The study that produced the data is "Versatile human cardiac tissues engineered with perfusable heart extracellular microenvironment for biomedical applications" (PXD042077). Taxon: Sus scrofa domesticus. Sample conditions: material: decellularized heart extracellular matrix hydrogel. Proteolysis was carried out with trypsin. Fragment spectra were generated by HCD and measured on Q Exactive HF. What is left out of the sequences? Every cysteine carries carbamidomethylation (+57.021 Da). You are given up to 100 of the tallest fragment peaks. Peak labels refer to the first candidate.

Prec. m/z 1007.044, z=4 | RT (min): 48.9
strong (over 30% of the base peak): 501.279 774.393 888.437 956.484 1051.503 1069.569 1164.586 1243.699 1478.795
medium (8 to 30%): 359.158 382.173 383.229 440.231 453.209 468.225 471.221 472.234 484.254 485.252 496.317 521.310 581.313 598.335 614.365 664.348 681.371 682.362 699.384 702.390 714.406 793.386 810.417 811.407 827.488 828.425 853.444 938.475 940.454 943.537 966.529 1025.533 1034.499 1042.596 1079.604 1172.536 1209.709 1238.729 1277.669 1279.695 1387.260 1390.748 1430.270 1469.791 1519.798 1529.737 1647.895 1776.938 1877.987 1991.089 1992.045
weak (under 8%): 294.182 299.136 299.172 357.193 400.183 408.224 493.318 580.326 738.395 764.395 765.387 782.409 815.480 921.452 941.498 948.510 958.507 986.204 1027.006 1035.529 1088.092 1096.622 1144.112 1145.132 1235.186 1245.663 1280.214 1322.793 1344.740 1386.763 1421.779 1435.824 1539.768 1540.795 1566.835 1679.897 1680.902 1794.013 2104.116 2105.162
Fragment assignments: internal PSGG 299.136 | b3 299.172 | internal IGW 357.193 | internal TEQ 359.158 | internal APTL 383.229 | internal PSGGT 400.183 | b4-NH3 468.225 | internal PSGGTA 471.221 | y4-NH3 484.254 | b4 485.252 | internal PTLAL 496.317 | y4 501.279 | b5-H2O 580.326 | b5-NH3 581.313 | b5 598.335 | y5 614.365 | b6-H2O 681.371 | b6-NH3 682.362 | b6 699.384 | y6 774.393 | b7-H2O 810.417 | b7-NH3 811.407 | b7 828.425 | y7 888.437 | b8-H2O 938.475 | b8 956.484 | y27^3 986.204 | y8 1051.503 | b9 1069.569 | y18^2 1088.092 | y9 1164.586 | y21-NH3^2 1235.186 | y21^2 1243.699 | y10 1277.669 | y25^2 1386.763 | y25^2 13C 1387.260 | y11 1390.748 | y26^2 1430.270 | y27-H2O^2 1469.791 | y27^2 1478.795 | y12 1519.798 | b15 1539.768 | y13 1647.895 | y14 1776.938 | y15 1877.987 | y16 1991.089
Proposed peptides:
1) QIGWLTEQLPSGGTAPTLALLTEKELLLYNCLPQTR: 0.99
Formula: C181H294N46O55S
Theoretical neutral mass: 4024.1343 Da
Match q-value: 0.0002
Measured neutral mass: 4024.147 Da
Order not shown by the fragments: Q1-G3, G12-A15, P16-L18, A19-L20, P33-R36